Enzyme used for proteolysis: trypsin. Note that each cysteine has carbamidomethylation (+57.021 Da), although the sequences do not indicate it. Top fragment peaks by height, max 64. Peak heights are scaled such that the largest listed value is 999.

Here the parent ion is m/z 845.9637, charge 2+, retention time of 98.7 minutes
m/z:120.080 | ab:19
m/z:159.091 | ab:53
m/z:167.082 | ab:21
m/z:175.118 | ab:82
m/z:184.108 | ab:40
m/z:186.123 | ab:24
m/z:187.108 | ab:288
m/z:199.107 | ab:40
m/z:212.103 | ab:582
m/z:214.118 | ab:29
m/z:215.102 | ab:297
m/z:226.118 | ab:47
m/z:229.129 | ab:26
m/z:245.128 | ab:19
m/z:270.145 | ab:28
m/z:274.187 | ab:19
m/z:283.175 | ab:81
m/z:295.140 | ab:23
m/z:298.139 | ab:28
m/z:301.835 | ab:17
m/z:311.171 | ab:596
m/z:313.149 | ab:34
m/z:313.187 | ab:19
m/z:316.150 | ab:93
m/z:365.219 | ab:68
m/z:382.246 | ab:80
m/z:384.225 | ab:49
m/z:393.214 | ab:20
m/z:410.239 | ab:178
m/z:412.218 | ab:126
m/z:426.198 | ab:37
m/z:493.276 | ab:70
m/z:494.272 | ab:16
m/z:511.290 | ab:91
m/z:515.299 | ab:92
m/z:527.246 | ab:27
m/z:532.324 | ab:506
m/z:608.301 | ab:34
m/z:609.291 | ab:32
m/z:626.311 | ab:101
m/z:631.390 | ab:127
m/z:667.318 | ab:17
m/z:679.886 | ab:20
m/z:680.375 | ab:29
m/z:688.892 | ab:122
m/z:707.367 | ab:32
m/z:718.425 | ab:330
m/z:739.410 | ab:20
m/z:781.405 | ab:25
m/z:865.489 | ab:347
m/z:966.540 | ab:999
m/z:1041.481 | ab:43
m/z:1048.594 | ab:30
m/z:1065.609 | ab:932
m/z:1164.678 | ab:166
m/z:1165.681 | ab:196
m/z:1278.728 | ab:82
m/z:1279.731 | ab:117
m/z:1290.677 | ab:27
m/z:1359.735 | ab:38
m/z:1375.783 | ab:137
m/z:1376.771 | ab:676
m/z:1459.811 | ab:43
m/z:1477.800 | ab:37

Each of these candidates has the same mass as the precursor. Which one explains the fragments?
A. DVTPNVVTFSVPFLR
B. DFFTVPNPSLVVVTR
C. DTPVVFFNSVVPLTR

A, sequence DVTPNVVTFSVPFLR. Ion matches (b and y): 14 for A, 1 for B and 2 for C.

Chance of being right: 0.99
Interpreted peaks:
- 175.118: y(1)
- 532.324: y(4)
- 631.390: y(5)
- 718.425: y(6)
- 865.489: y(7)
- 966.540: y(8)
- 1065.609: y(9)
- 1164.678: y(10)
- 1278.728: y(11)
- 1375.783: y(12)
- 215.102: b(2)
- 316.150: b(3)
- 527.246: b(5)
- 626.311: b(6)
- 515.299: y(4)-17
- 1048.594: y(9)-17
- 298.139: b(3)-18
- 608.301: b(6)-18
- 609.291: b(6)-17
- 707.367: b(7)-18
- 187.108: a(2)
- 184.108: internal-PN-28
- 186.123: internal-NV-28
- 199.107: internal-TP
- 212.103: internal-PN
- 214.118: internal-NV
- 245.128: internal-PF
- 295.140: internal-TPN-18
- 311.171: internal-PNV
- 313.149: internal-TPN
- 313.187: internal-NVV
- 410.239: internal-PNVV
- 412.218: internal-VTPN
- 511.290: internal-PNVVT
- 120.080: Imm-F
- 1165.681: y(10) M+1
- 1279.731: y(11) M+1